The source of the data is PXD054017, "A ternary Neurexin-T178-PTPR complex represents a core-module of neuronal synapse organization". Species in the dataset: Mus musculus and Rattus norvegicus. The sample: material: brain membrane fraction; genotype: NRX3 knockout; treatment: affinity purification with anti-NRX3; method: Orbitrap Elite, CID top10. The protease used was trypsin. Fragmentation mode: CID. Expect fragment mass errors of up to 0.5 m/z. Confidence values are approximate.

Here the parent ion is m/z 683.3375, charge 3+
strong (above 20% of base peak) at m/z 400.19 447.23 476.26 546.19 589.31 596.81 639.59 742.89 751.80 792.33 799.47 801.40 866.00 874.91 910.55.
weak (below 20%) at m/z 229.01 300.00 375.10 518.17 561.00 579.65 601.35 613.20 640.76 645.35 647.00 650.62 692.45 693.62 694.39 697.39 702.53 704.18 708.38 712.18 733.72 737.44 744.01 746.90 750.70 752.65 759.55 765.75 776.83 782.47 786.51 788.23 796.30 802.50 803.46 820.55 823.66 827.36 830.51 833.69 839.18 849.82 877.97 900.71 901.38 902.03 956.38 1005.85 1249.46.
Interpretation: DLAFVDPDDC[+57.0215]TPLLTVTR - very high
Formula: C89H142N22O31S | Precursor error: -1.2 ppm | Precursor neutral mass: 2046.991 Da | Order taken from the database: D1-L2, P7-T11, V16-R18
Fragment assignments: 375.10 y3; 476.26 y4; 589.31 y5; 702.53 y6; 799.47 y7; 400.19 y7++; 694.39 y12++; 751.80 y13++; 801.40 y14++; 874.91 y15++; 910.55 y16++; 229.01 b2; 300.00 b3; 447.23 b4; 546.19 b5; 1249.46 b11; 782.47 y7-NH3; 742.89 y13-H2O++; 792.33 y14-H2O++; 866.00 y15-H2O++; 901.38 y16-H2O++; 877.97 b16-H2O++